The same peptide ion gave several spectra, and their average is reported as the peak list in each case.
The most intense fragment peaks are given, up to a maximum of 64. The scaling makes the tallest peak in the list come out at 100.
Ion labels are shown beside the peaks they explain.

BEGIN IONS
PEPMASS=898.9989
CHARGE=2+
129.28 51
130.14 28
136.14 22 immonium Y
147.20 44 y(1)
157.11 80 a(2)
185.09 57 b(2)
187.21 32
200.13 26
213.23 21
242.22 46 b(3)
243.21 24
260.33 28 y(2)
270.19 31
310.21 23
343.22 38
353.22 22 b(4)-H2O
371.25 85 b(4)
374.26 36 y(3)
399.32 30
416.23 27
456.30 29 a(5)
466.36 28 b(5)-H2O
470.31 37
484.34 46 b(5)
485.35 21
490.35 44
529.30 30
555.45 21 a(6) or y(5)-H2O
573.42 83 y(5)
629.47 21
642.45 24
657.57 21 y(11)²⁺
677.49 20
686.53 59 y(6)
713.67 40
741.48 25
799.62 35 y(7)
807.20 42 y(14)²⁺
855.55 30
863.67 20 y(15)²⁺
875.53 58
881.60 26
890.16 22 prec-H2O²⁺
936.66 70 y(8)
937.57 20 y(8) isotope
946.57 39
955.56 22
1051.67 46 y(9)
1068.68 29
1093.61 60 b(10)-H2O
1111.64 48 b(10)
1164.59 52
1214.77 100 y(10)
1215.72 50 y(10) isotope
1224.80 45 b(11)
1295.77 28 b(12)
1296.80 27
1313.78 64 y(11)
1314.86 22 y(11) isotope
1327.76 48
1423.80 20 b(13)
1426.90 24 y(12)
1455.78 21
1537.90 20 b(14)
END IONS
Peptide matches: {"AIGELVYDHLIAQNIK": 0.99}
PTMs: none | Formula: C82H133N21O24 | Monoisotopic mass: 1795.9832 Da

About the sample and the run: This sample is of Zea mays origin. Fragmentation by HCD. Fragments were measured at unit resolution, so match them within 0.5 m/z.